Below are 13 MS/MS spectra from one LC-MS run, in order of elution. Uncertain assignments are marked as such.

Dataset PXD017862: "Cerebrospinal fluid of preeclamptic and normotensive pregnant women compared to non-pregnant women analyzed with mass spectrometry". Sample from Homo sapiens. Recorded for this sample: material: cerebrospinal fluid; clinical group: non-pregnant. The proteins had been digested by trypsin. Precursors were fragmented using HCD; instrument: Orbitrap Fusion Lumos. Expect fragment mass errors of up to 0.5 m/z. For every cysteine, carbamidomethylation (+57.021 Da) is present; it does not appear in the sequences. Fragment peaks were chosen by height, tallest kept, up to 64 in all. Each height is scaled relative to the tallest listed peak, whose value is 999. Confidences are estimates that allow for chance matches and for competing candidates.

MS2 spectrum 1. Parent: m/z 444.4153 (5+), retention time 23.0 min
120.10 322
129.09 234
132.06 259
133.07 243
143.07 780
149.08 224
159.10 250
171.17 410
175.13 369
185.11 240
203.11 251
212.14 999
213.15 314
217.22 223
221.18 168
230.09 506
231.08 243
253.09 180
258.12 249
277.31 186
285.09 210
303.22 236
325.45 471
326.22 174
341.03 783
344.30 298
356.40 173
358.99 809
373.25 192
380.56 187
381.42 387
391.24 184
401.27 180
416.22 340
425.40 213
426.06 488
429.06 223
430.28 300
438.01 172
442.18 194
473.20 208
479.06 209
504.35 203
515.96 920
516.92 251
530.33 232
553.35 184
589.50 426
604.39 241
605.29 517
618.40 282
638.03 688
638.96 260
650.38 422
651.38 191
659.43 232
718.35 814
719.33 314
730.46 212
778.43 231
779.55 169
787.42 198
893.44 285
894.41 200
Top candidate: TQPN[+0.9840]LDNCPFHDQPHLKR
Estimated confidence: 0.40
Not ruled out: TQPNLDNCPFHDQ[+0.9840]PHLKR (confidence 0.30); TQPNLDN[+0.9840]CPFHDQPHLKR (confidence 0.20)
Localization is not certain.
Protein's organism: Homo sapiens
Observed mass: 2217.040 Da
Labelled peaks (best match):
120.10 → F immonium
175.13 → y1
230.09 → b2
277.31 → y4^2
303.22 → y2
416.22 → y3
442.18 → b4
515.96 → y8^2
553.35 → y4
589.50 → y9^2
638.03 → y10^2
650.38 → y5
651.38 → y5 isotope
718.35 → y11^2
778.43 → y6
893.44 → y7
894.41 → y7 isotope

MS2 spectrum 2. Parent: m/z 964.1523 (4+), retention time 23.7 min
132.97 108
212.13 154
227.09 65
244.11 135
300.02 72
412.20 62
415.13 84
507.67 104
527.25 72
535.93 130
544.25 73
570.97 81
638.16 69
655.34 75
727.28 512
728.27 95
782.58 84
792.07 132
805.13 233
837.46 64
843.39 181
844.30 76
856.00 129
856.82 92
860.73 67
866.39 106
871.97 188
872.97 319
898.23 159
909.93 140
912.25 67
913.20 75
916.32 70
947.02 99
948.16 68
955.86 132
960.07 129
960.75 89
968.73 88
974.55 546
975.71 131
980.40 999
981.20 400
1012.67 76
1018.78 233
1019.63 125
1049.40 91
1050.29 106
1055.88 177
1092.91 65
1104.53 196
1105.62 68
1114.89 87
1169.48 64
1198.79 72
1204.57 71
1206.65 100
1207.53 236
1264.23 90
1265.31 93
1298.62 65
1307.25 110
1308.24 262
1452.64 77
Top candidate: DQGNQ[+0.9840]EQDPNISN[+0.9840]GEEEEEKEPGEVGTHNDNQER
Estimated confidence: 0.30
Not ruled out: DQGNQ[+0.9840]EQDPNISNGEEEEEKEPGEVGTHNDNQ[+0.9840]ER (confidence 0.15); DQGNQ[+0.9840]EQDPNISNGEEEEEKEPGEVGTHN[+0.9840]DNQER (confidence 0.10); DQGNQ[+0.9840]EQDPNISNGEEEEEKEPGEVGTHNDN[+0.9840]QER (confidence 0.10)
Localization is not certain.
Observed mass: 3852.580 Da
Labelled peaks (best match):
227.09 → b2-17
244.11 → b2
415.13 → b4
527.25 → b5-17
535.93 → y9^2
544.25 → b5
655.34 → b6-18
727.28 → y13^2
843.39 → y22^3
898.23 → b8-18
909.93 → y24^3
912.25 → y7
916.32 → b8
980.40 → y26^3
1018.78 → y27^3
1049.40 → y18^2
1104.53 → y29^3 or y19-18^2
1169.48 → y10
1206.65 → y21^2
1264.23 → y22^2
1298.62 → y11
1452.64 → y13

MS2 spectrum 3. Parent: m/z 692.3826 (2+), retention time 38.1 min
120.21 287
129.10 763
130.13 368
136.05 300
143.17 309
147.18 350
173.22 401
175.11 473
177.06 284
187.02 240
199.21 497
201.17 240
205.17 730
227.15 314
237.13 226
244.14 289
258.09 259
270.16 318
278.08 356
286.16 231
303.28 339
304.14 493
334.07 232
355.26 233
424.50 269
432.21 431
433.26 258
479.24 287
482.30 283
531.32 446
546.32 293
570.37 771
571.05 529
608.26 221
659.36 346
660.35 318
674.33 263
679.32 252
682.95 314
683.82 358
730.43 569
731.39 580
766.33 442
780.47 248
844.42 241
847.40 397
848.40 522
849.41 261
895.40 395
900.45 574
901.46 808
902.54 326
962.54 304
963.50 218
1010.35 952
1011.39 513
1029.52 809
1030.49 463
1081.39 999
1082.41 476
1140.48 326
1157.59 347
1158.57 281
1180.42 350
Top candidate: LLQQGLAQ[+0.9840]VEAGR
Estimated confidence: 0.80
Not ruled out: LLQQ[+0.9840]GLAQVEAGR (confidence 0.15)
Localization is not certain.
Protein's organism: Homo sapiens
Observed mass: 1382.751 Da
Labelled peaks (best match):
175.11 → y1
199.21 → a2
227.15 → b2
286.16 → y3-17
303.28 → y3
355.26 → b3
432.21 → y4
531.32 → y5
660.35 → y6
731.39 → y7
844.42 → y8
901.46 → y9
902.54 → y9 isotope
1029.52 → y10
1030.49 → y10 isotope
1157.59 → y11
1158.57 → y11 isotope

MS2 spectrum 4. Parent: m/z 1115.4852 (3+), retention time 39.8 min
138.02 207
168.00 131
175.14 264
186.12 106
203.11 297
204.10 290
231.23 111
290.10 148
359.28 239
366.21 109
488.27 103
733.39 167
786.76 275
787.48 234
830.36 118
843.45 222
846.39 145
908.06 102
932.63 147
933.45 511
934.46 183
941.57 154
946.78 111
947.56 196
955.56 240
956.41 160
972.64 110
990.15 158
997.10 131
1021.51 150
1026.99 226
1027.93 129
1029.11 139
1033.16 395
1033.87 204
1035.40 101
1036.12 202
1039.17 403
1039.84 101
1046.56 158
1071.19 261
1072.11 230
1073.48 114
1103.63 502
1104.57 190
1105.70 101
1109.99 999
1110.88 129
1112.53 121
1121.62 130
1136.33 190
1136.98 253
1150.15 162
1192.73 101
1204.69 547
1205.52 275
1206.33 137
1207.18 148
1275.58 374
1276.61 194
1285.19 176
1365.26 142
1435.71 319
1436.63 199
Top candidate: MVQEQCCHSQLEELHCATGISLANEQ[+0.9840]DR
Estimated confidence: 0.75
Not ruled out: MVQEQCCHSQLEELHCATGISLAN[+0.9840]EQDR (confidence 0.20)
Localization is not certain.
Protein's organism: Homo sapiens
Observed mass: 3343.434 Da
Labelled peaks (best match):
175.14 → y1
203.11 → a2
231.23 → b2
290.10 → y2
359.28 → b3
488.27 → b4
733.39 → y6
830.36 → b13^2
843.45 → y15^2
846.39 → y7
908.06 → y16^2
933.45 → y8
934.46 → y8 isotope
955.56 → b15^2
972.64 → y17^2
1029.11 → y18^2
1035.40 → b16^2
1039.17 → y26^3
1046.56 → y9
1071.19 → b17^2
1073.48 → b8
1103.63 → y10
1104.57 → y10 isotope
1112.53 → b18-18^2
1121.62 → b18^2
1136.98 → y20^2
1150.15 → b19^2
1204.69 → y11
1205.52 → y11 isotope
1275.58 → y12
1276.61 → y12 isotope
1285.19 → y22^2
1365.26 → y23^2
1435.71 → y13
1436.63 → y13 isotope

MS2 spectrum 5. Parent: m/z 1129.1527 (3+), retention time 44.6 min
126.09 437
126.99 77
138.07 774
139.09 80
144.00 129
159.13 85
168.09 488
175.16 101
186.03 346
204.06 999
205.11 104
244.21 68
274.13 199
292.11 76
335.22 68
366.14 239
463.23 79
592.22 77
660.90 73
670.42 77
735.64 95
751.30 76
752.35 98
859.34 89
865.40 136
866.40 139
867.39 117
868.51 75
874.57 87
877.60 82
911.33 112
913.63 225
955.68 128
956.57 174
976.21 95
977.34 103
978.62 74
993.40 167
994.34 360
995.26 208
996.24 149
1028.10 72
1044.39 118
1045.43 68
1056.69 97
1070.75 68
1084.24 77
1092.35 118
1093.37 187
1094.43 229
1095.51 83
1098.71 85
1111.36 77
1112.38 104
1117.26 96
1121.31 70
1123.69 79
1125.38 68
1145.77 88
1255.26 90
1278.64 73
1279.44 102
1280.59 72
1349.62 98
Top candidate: LSSQCLHQNGETLYNSGDTWVQNCQ[+0.9840]QCR at M+1
Estimated confidence: 0.65
Not ruled out: LSSQCLHQN[+0.9840]GETLYNSGDTWVQNCQ[+0.9840]QCR (confidence 0.05)
Observed mass: 3384.436 Da (M+1 peak)
Labelled peaks (best match):
159.13 → W immonium
168.09 → y2^2
175.16 → y1
335.22 → y2
463.23 → y3
592.22 → y4
752.35 → y5
866.40 → y6
877.60 → y14^2
977.34 → y7-17
994.34 → y7
995.26 → y7 isotope
1044.39 → b19-18^2
1093.37 → y8
1125.38 → b10
1279.44 → y9
1280.59 → y9 isotope

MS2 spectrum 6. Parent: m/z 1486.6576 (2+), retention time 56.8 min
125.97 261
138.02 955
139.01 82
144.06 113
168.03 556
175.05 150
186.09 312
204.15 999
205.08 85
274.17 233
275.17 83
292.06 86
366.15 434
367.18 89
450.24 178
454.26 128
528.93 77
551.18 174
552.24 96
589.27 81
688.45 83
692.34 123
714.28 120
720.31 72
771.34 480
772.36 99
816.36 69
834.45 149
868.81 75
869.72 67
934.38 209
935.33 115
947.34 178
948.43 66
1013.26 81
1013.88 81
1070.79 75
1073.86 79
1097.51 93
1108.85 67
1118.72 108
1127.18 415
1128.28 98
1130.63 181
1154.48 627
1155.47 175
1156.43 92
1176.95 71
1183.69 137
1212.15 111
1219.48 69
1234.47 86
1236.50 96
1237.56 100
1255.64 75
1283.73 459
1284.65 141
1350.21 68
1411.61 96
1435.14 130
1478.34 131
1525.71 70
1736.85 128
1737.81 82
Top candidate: LCMGSGLN[+0.9840]LCEPNNKEGYYGYTGAFR
Estimated confidence: 0.30
Not ruled out: none
Observed mass: 2971.301 Da
Labelled peaks:
175.05 → y1
274.17 → b2
450.24 → y4
551.18 → y5
714.28 → y6
771.34 → y7
772.36 → y7 isotope
816.36 → b8-18
834.45 → b8
868.81 → y15^2
934.38 → y8
935.33 → y8 isotope
947.34 → b9
948.43 → b9 isotope
1013.26 → y17^2
1097.51 → y9
1127.18 → y19^2
1154.48 → y10
1155.47 → y10 isotope
1219.48 → b11-17
1236.50 → b11
1283.73 → y11
1284.65 → y11 isotope
1350.21 → y24^2
1411.61 → y12
1525.71 → y13
1736.85 → y15
1737.81 → y15 isotope

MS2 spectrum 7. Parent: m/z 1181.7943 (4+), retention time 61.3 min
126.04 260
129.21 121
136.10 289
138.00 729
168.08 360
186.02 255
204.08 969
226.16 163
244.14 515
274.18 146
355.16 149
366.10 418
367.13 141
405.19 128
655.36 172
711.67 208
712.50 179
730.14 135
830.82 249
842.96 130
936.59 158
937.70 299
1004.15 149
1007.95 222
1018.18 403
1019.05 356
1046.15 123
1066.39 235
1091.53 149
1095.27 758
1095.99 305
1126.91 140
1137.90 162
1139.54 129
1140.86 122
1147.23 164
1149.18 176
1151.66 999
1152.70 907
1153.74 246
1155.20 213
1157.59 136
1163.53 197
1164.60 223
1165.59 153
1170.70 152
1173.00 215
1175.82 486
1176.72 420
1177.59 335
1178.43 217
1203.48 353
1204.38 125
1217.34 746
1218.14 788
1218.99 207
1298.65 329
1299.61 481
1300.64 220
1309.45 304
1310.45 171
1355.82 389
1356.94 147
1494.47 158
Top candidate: TNTFRPTMPEEVTRPNYPGIMYLQ[+0.9840]SDFDLGCTCDDKVEPK at M+1
Estimated confidence: 0.75
Not ruled out: TN[+0.9840]TFRPTMPEEVTRPNYPGIMYLQSDFDLGCTCDDKVEPK at M+1 (confidence 0.10)
Protein's organism: Homo sapiens
Observed mass: 4723.148 Da (M+1 peak)
Labelled peaks (best match):
129.21 → y1-18
136.10 → Y immonium
226.16 → y2-18
244.14 → y2
355.16 → y3-18
830.82 → b14^2
936.59 → b16^2
1007.95 → y17^2
1018.18 → b17^2
1066.39 → b18^2
1091.53 → y9
1095.27 → b19^2
1139.54 → b29^3
1140.86 → y29^3
1151.66 → b20^2
1157.59 → b10-18
1217.34 → b21^2
1298.65 → b22^2

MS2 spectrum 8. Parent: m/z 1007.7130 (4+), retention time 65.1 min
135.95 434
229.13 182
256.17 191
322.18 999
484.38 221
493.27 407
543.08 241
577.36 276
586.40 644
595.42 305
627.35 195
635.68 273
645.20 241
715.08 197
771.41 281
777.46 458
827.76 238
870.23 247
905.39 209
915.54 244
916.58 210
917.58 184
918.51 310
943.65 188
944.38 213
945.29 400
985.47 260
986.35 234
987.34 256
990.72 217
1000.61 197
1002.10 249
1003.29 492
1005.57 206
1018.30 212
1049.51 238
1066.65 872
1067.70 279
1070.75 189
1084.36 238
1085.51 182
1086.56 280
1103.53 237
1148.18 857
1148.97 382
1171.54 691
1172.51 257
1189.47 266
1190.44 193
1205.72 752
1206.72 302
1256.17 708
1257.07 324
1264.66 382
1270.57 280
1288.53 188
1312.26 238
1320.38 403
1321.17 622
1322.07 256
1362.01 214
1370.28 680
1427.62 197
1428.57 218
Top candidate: SPHWGSTYSVSVVETDYDQYALLYSQ[+0.9840]GSKGPGEDFR at M+1
Estimated confidence: 0.50
Not ruled out: SPHWGSTYSVSVVETDYDQ[+0.9840]YALLYSQGSKGPGEDFR at M+1 (confidence 0.35)
Protein's organism: Homo sapiens
Observed mass: 4026.823 Da (M+1 peak)
Labelled peaks (best match):
135.95 → Y immonium
322.18 → y2 or b3
595.42 → b11^2
645.20 → b12^2
715.08 → y13^2
771.41 → y14^2
777.46 → y7
905.39 → y8
945.29 → y17^2
985.47 → b9-18
1049.51 → y10
1066.65 → y19^2
1084.36 → b29^3 or b10-18
1103.53 → b30^3
1148.18 → y20^2
1171.54 → b11-18
1172.51 → b11-18 isotope
1189.47 → b11
1190.44 → b11 isotope
1205.72 → y21^2
1256.17 → y22^2
1270.57 → b12-18
1288.53 → b12
1320.38 → y23^2
1370.28 → y24^2
1428.57 → y13

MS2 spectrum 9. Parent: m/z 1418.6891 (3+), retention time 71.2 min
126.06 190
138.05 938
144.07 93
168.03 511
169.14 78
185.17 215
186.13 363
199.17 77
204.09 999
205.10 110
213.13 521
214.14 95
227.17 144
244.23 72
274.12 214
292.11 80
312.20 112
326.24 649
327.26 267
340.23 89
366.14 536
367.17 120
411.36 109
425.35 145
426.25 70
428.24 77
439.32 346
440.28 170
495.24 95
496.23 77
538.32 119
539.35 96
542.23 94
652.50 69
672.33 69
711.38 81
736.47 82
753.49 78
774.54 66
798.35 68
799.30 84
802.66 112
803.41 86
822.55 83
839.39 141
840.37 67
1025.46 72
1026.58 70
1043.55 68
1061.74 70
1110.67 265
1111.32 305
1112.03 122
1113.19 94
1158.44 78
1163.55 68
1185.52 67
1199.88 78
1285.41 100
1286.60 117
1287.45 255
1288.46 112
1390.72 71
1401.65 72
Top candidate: VIILVNTPTQ[+0.9840]YSIMIQNVDVYDEGPYTCSVQTDNHPK at M+1
Estimated confidence: 0.65
Not ruled out: VIILVNTPTQYSIMIQNVDVYDEGPYTCSVQ[+0.9840]TDNHPK at M+1 (confidence 0.20)
Protein's organism: Homo sapiens
Observed mass: 4253.045 Da (M+1 peak)
Labelled peaks (best match):
185.17 → a2
213.13 → b2
227.17 → y2-17
244.23 → y2
326.24 → b3
411.36 → a4
439.32 → b4
495.24 → y4
538.32 → b5
652.50 → b6
711.38 → y6
736.47 → b7-17
753.49 → b7
822.55 → a8
839.39 → y7
840.37 → y7 isotope
1025.46 → y9
1185.52 → y10
1286.60 → y11

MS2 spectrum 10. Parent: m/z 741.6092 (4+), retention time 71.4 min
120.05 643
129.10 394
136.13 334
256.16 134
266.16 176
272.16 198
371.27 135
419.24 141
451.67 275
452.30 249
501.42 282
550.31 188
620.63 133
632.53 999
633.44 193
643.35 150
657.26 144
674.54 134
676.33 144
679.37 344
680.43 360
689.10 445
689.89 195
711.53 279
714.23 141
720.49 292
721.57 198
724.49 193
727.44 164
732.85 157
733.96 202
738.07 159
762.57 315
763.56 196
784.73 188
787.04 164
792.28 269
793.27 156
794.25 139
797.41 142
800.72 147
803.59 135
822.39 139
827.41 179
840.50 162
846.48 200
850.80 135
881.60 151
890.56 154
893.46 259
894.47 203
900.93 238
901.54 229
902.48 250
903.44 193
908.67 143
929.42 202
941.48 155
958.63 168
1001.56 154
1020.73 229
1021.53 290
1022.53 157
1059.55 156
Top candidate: HRGVYSSDVFDIFPGTYQTLEMFPR at M+1
Estimated confidence: 0.80
Not ruled out: none
Observed mass: 2962.408 Da (M+1 peak)
Labelled peaks:
120.05 → F immonium
136.13 → Y immonium
266.16 → a2
272.16 → y2
419.24 → y3
501.42 → b9^2
550.31 → y4
632.53 → b11^2
643.35 → y10^2
679.37 → y5
689.10 → b12^2
720.49 → y12^2
762.57 → b13^2
792.28 → y6
793.27 → y6 isotope
893.46 → y7
902.48 → b8
1001.56 → b9
1021.53 → y8
1022.53 → y8 isotope

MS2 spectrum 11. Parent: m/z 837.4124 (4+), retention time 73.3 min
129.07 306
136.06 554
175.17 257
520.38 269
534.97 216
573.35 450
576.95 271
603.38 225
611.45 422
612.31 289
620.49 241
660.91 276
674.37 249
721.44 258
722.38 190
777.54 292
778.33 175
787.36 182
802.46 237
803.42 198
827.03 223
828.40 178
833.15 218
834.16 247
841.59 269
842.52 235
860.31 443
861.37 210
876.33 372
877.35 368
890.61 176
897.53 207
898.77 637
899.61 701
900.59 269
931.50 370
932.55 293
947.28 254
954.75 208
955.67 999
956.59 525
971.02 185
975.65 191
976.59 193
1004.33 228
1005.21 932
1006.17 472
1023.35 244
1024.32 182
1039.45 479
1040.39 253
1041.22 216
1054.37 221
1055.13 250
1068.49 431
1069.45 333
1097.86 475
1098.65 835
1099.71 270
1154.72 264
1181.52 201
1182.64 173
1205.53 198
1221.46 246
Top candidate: RM[+15.9949]PCAEDYLSVVLN[+0.9840]QLCVLHEKTPVSDR
Estimated confidence: 0.45
Not ruled out: RM[+15.9949]PCAEDYLSVVLNQ[+0.9840]LCVLHEKTPVSDR (confidence 0.40); RMP[+15.9949]CAEDYLSVVLN[+0.9840]QLCVLHEKTPVSDR (confidence 0.10)
Localization is not certain.
Protein's organism: Homo sapiens
Observed mass: 3345.620 Da
Labelled peaks (best match):
129.07 → a1
136.06 → Y immonium
175.17 → y1
520.38 → b8^2
534.97 → y9^2
573.35 → y5
576.95 → b9^2
620.49 → b10^2
674.37 → y6
777.54 → y13^2
802.46 → y7
841.59 → y14^2
876.33 → b7
897.53 → b15^2
898.77 → y15^2
931.50 → y8
955.67 → y16^2
1005.21 → y17^2
1039.45 → b8
1040.39 → b8 isotope
1068.49 → y9
1069.45 → y9 isotope
1097.86 → y19^2
1154.72 → y20^2
1181.52 → y10
1182.64 → y10 isotope
1221.46 → b10-18

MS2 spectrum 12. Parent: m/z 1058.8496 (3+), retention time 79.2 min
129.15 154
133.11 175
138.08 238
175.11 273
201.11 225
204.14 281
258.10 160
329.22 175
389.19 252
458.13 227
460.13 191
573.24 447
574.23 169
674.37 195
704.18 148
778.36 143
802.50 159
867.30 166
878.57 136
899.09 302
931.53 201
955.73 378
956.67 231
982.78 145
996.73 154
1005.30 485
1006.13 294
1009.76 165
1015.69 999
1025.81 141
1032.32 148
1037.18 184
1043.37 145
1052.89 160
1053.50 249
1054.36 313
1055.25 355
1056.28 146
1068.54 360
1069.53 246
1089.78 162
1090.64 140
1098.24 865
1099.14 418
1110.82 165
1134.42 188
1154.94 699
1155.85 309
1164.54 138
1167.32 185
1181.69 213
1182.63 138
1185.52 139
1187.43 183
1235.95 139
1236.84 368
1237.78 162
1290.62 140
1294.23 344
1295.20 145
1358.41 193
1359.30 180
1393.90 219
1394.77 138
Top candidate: MPCAEDYLSVVLNQ[+0.9840]LCVLHEKTPVSDR
Estimated confidence: 0.50
Not ruled out: MPCAEDYLSVVLN[+0.9840]QLCVLHEKTPVSDR (confidence 0.40)
Localization is not certain.
Protein's organism: Homo sapiens
Observed mass: 3173.527 Da
Labelled peaks (best match):
175.11 → y1
201.11 → a2
389.19 → b3
460.13 → b4
573.24 → y5
574.23 → y5 isotope
674.37 → y6
704.18 → b6
802.50 → y7
867.30 → b7
899.09 → y15^2
931.53 → y8
955.73 → y16^2
1005.30 → y17^2
1052.89 → p-18^3
1054.36 → b18^2 or y18^2
1068.54 → y9
1069.53 → y9 isotope
1098.24 → y19^2
1154.94 → y20^2
1164.54 → y10-17
1181.69 → y10
1182.63 → y10 isotope
1187.43 → b20^2
1235.95 → y21^2
1358.41 → y23^2
1393.90 → y24^2

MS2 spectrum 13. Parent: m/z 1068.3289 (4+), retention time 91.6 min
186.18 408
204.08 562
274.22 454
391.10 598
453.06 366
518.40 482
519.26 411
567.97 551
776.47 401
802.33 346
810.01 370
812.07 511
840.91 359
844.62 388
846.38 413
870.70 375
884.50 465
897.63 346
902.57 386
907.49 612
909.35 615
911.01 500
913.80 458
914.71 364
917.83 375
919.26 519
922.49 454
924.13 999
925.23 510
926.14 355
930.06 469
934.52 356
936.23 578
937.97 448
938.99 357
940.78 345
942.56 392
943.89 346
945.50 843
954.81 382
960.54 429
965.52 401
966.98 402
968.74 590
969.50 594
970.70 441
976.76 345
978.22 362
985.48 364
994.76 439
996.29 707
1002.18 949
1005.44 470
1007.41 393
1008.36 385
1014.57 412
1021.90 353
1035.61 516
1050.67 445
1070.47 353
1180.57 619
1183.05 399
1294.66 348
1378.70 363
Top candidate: no confident match
Observed mass: 4269.286 Da